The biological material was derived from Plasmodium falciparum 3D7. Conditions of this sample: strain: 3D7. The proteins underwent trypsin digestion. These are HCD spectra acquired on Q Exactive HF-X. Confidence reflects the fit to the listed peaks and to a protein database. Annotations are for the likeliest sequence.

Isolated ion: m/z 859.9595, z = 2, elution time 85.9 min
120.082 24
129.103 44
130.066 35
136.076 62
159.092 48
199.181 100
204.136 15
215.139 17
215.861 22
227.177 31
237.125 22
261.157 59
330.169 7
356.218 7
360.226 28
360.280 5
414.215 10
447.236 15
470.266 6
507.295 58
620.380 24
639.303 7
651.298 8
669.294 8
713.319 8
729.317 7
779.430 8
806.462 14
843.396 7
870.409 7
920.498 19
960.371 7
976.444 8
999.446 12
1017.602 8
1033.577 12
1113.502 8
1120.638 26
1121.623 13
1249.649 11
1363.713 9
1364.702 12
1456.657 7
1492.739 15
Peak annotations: 120.082 is imm F | 129.103 is y1-H2O | 159.092 is imm W | 199.181 is a2 | 204.136 is y2 | 227.177 is b2 | 261.157 is y3 | 330.169 is internal ESL | 356.218 is b3 | 360.226 is y4 | 414.215 is internal LNW | 470.266 is b4 | 507.295 is y5 | 620.380 is y6 | 806.462 is y7 | 920.498 is y8 | 1033.577 is y9 | 1249.649 is y11 | 1363.713 is y12 | 1492.739 is y13
Call: LIENESLNWIFVGGK, 99%
Matched intensity: 61% | Backbone bonds with an ion: 11 of 14 | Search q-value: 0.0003 | Observed mass: 1717.904 Da